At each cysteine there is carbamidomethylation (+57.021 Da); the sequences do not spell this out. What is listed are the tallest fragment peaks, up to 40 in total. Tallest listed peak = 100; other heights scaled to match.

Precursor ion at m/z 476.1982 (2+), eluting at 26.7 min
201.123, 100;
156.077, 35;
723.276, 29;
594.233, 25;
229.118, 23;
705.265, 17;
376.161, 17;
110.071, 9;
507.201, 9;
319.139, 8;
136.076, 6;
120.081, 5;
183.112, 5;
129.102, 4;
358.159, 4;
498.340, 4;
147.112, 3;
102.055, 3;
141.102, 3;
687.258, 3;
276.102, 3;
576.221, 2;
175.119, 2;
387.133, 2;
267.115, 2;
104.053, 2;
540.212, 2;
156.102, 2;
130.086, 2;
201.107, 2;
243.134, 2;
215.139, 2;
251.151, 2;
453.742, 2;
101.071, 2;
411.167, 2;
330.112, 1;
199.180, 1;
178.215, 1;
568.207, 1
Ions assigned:
y1 +H: 156.077
y2 +Y: 319.139
y3 +G: 376.161
y4 +M: 507.201
y5 +S: 594.233
y6 +E: 723.276
b2 +DL: 229.118
b3 +E: 358.159
y6-18: 705.265
a2: 201.123
LE-28 internal: 215.139
LE internal: 243.134
SMG internal: 276.102
immonium E: 102.055
immonium M: 104.053
immonium H: 110.071
immonium Y: 136.076
Possible sequences:
  DLESMGYH	very high
Mods: none | Calculated monoisotopic mass: 950.3804 Da | Mass error: +1.5 ppm | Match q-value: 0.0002 | Measured neutral mass: 950.382 Da

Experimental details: Spectra were acquired by HCD fragmentation; the instrument was Orbitrap Fusion ETD. Material: synthetic peptides.